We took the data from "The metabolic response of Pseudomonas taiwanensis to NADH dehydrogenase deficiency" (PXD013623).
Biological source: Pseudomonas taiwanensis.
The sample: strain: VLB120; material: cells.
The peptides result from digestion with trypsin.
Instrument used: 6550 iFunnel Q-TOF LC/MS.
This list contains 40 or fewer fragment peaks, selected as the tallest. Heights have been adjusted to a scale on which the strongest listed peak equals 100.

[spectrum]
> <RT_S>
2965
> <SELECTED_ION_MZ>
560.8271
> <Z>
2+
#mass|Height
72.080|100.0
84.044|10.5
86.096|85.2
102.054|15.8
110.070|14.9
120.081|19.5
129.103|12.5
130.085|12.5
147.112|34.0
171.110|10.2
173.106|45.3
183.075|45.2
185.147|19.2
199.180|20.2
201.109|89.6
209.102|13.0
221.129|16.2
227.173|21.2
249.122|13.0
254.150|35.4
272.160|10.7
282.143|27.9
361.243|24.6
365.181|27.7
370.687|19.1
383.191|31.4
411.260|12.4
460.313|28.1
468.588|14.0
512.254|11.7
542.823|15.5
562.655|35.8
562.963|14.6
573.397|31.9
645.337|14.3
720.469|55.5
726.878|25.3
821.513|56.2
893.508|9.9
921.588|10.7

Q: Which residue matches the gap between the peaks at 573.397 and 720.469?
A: A gap of 147.072 fits phenylalanine (F), residue mass 147.068.

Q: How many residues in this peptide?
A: It has 10 residues.

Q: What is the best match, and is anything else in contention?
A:
1. EAVTFLVTIK | 0.99

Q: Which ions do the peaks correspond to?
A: immonium V (72.080) | immonium E-H2O (84.044) | immonium L/I (86.096) | a1 (102.054) | immonium F (120.081) | y1-H2O (129.103) | y1-NH3 (130.085) | y1 (147.112) | b2-H2O (183.075) | TF-CO internal (221.129) | TF internal (249.122) | a3 (272.160) | b3-H2O (282.143) | y3 (361.243) | b4-H2O (383.191) | y7^2+ (411.260) | y4 (460.313) | y5 (573.397) | y6 (720.469) | y7 (821.513)

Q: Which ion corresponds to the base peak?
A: The peak at m/z 72.080 comes from immonium V, that is, the immonium ion of valine.

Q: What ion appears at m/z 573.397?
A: m/z 573.397 = y5; the last 5 residues (LVTIK), charge 1+.

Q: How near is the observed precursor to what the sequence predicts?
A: The theoretical value, m/z 560.8343, yields a relative error of -12.8 ppm.